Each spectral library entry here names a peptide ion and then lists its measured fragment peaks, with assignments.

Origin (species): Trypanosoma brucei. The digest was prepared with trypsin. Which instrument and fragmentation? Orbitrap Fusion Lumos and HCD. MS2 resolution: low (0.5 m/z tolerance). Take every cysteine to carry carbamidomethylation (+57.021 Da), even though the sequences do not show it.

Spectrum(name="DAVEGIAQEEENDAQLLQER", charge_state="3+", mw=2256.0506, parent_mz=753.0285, masses=[159.1, 173.1, 175.2, 183.2, 185.1, 187.1, 199.2, 200.1, 216.2, 228.2, 229.2, 230.2, 241.1, 242.2, 258.2, 259.2, 286.2, 304.2, 311.2, 314.2, 327.1, 329.2, 355.1, 371.2, 385.2, 391.2, 392.3, 397.2, 415.2, 425.3, 432.3, 440.3, 472.2, 488.2, 493.2, 527.3, 541.2, 545.4, 546.3, 559.3, 560.3, 585.3, 600.3, 607.3, 625.3, 628.4, 630.4, 640.4, 643.4, 658.4, 659.4, 671.3, 707.3, 717.3, 725.4, 735.4, 736.4, 743.7, 744.6, 786.5, 787.5, 857.5, 858.5, 1086.6], heights=[55, 27, 56, 26, 29, 67, 28, 41, 33, 33, 32, 31, 34, 26, 34, 30, 71, 27, 27, 27, 40, 37, 33, 27, 30, 49, 48, 36, 30, 31, 76, 28, 33, 26, 27, 46, 28, 100, 35, 28, 32, 27, 33, 28, 29, 33, 34, 35, 38, 89, 41, 33, 38, 37, 29, 70, 27, 27, 29, 75, 39, 57, 28, 30], ann=["a(2)", "", "y(1)", "", "", "b(2)", "", "", "", "", "", "", "", "", "a(3)", "", "b(3)", "y(2)", "", "", "", "", "", "", "", "", "", "b(4)-H2O", "b(4)", "", "y(3)", "", "b(5)", "", "", "", "", "y(4)", "y(4) iso1", "", "", "b(6)", "", "", "", "", "", "", "b(12)²⁺", "y(5)", "y(5) iso1", "", "", "", "", "", "", "", "", "y(6)", "y(6) iso1", "y(7)", "y(7) iso1", "y(9)"])
Probability correct: 0.99

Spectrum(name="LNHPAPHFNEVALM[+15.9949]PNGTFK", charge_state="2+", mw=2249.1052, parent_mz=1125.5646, masses=[169.1, 175.1, 223.1, 235.1, 246.1, 272.2, 279.2, 306.2, 323.2, 347.2, 348.2, 365.2, 366.2, 370.3, 385.2, 452.2, 505.2, 533.3, 560.3, 628.0, 629.1, 663.4, 664.4, 665.3, 746.5, 794.8, 810.5, 827.5, 835.3, 843.5, 889.4, 890.4, 892.7, 908.6, 914.5, 930.6, 943.7, 963.5, 971.2, 981.7, 1011.9, 1076.6, 1084.7, 1085.4, 1089.3, 1093.0, 1093.8, 1094.8, 1107.6, 1108.6, 1116.9, 1223.6, 1256.7, 1327.7, 1337.1, 1440.8, 1483.8, 1523.9, 1524.9, 1587.9, 1654.0, 1654.9, 1718.0, 1822.0], heights=[13, 15, 17, 17, 11, 18, 14, 13, 16, 15, 15, 50, 17, 13, 13, 16, 12, 31, 17, 19, 17, 64, 25, 12, 13, 16, 25, 24, 11, 12, 20, 13, 13, 12, 13, 14, 22, 12, 15, 16, 12, 12, 21, 14, 13, 19, 100, 26, 38, 17, 19, 16, 18, 13, 11, 28, 11, 16, 12, 25, 20, 13, 15, 19], ann=["", "", "", "", "", "", "", "", "", "b(3)-H2O", "", "b(3)", "b(3) iso1", "", "", "y(4)", "", "b(5)", "", "", "", "y(6)", "y(6) iso1", "", "", "", "y(7)", "", "", "", "", "", "", "", "b(8)", "", "y(17)²⁺", "", "", "", "", "y(10)-NH3", "", "", "", "", "y(10)", "y(10) iso1", "", "", "prec-H2O²⁺", "", "b(11)", "b(12)", "", "b(13)", "y(13)", "", "", "b(14)", "", "", "y(15)", ""])
Probability correct: 0.99

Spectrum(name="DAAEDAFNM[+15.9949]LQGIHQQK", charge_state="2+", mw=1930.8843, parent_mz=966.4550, masses=[158.1, 159.1, 175.1, 187.1, 201.1, 229.2, 242.2, 258.2, 262.1, 266.1, 275.1, 308.2, 316.2, 333.2, 358.1, 367.2, 385.2, 386.2, 387.2, 437.3, 438.2, 454.3, 471.2, 484.3, 502.3, 540.3, 541.2, 544.4, 551.3, 552.3, 560.4, 573.3, 577.4, 594.4, 595.3, 611.4, 612.4, 649.3, 659.3, 707.4, 708.5, 710.5, 725.5, 760.3, 813.4, 820.5, 821.4, 824.1, 838.5, 904.6, 922.5, 930.7, 948.6, 949.6, 951.7, 981.4, 1034.6, 1148.5, 1149.8, 1195.9, 1212.6, 1213.7, 1295.8, 1482.8], heights=[15, 24, 79, 56, 26, 15, 28, 42, 16, 15, 18, 24, 37, 25, 17, 19, 36, 19, 25, 22, 15, 26, 15, 16, 17, 50, 21, 20, 36, 26, 17, 19, 14, 100, 71, 57, 37, 19, 17, 27, 16, 46, 15, 16, 19, 20, 25, 20, 21, 19, 21, 15, 30, 19, 21, 16, 15, 33, 16, 17, 26, 15, 23, 15], ann=["", "a(2)", "", "b(2)", "", "", "", "b(3)", "", "", "y(2)", "", "", "", "", "", "y(3)-H2O", "", "b(4)", "", "", "", "", "b(5)-H2O", "b(5)", "y(4)", "y(4) iso1", "", "", "", "", "b(6)", "", "", "", "", "", "", "", "", "", "y(6)", "", "", "", "y(7)-H2O", "y(7)-NH3", "", "y(7)", "", "", "", "", "", "y(8)", "b(9)", "", "", "", "", "y(10)", "y(10) iso1", "", ""])
Probability correct: 0.99